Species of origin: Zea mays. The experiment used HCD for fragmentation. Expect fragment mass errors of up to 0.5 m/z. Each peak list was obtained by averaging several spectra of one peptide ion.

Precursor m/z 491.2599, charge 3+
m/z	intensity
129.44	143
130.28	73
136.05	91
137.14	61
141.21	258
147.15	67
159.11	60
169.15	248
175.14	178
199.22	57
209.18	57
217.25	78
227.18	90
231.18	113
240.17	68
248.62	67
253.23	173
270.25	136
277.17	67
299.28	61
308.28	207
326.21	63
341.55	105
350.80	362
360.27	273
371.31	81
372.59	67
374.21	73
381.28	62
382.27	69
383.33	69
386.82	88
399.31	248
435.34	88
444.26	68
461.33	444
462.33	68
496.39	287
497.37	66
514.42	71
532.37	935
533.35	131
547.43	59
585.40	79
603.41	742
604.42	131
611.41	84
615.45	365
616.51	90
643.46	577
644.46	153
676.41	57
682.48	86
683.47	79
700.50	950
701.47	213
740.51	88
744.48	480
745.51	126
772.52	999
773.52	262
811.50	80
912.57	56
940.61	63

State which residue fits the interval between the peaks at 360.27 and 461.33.
For a gap of 101.06, the match is threonine (T), with residue mass 101.05.

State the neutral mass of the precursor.
First m/z − 1.00728, then × 3: 1470.758 Da.

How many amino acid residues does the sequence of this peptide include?
13 residues in total.

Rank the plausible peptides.
LREPFEPAATGQR
Match confidence: 0.99
Alternatives: none in contention

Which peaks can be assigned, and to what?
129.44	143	?
130.28	73	?
136.05	91	?
137.14	61	?
141.21	258	?
147.15	67	?
159.11	60	?
169.15	248	?
175.14	178	y_1
199.22	57	?
209.18	57	?
217.25	78	?
227.18	90	?
231.18	113	y_4++
240.17	68	?
248.62	67	?
253.23	173	b_2-NH3
270.25	136	b_2
277.17	67	?
299.28	61	?
308.28	207	?
326.21	63	?
341.55	105	?
350.80	362	y_7++
360.27	273	y_3
371.31	81	a_3
372.59	67	?
374.21	73	?
381.28	62	b_3-H2O
382.27	69	b_3-NH3
383.33	69	?
386.82	88	b_6++
399.31	248	b_3
435.34	88	b_7++
444.26	68	y_4-NH3
461.33	444	y_4
462.33	68	y_4 isotope
496.39	287	b_4
497.37	66	?
514.42	71	y_5-H2O
532.37	935	y_5
533.35	131	y_5 isotope
547.43	59	?
585.40	79	?
603.41	742	y_6
604.42	131	y_6 isotope
611.41	84	?
615.45	365	a_5
616.51	90	?
643.46	577	b_5
644.46	153	b_5 isotope
676.41	57	?
682.48	86	y_7-H2O
683.47	79	?
700.50	950	y_7
701.47	213	y_7 isotope
740.51	88	?
744.48	480	?
745.51	126	?
772.52	999	b_6
773.52	262	b_6 isotope
811.50	80	y_8-H2O
912.57	56	?
940.61	63	b_8